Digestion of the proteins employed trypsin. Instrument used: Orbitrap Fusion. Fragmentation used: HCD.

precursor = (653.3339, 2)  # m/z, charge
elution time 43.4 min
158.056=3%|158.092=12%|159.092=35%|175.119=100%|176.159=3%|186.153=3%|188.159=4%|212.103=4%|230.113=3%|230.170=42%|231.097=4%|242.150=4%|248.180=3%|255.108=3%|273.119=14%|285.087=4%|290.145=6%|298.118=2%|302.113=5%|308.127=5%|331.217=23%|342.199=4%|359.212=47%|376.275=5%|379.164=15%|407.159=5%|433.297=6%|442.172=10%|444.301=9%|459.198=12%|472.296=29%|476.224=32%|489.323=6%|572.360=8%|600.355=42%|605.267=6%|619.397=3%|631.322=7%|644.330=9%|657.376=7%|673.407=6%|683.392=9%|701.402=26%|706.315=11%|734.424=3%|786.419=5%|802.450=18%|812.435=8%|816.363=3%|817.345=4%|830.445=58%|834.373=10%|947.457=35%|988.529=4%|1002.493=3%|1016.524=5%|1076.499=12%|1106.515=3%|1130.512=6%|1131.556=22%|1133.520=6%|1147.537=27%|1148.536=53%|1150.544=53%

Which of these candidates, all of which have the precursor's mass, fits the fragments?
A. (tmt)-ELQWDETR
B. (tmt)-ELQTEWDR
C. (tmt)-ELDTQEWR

Selected: B, (tmt)-ELQTEWDR. b and y ions matched in the spectrum: 9 for A, 14 for B and 6 for C.

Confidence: 0.99
Identified fragments:
ion	m/z
y1-NH3	158.09
W immonium	159.09
y1	175.12
int QT-H2O	212.10
int QT	230.11
tag ion	230.17
int TE	231.10
int LQ	242.15
y2-NH3	273.12
y2	290.15
int WD	302.11
a1	331.22
b1	359.21
a2	444.30
y3-NH3	459.20
b2	472.30
y3	476.22
a3	572.36
b3	600.36
y4	605.27
p-H2O(2+)	644.33
a4	673.41
b4-H2O	683.39
b4	701.40
y5	706.32
a5	802.45
b5-H2O	812.44
y6-H2O	816.36
y6-NH3	817.35
b5	830.45
y6	834.37
y7	947.46
a6	988.53
b6	1016.52
b7	1131.56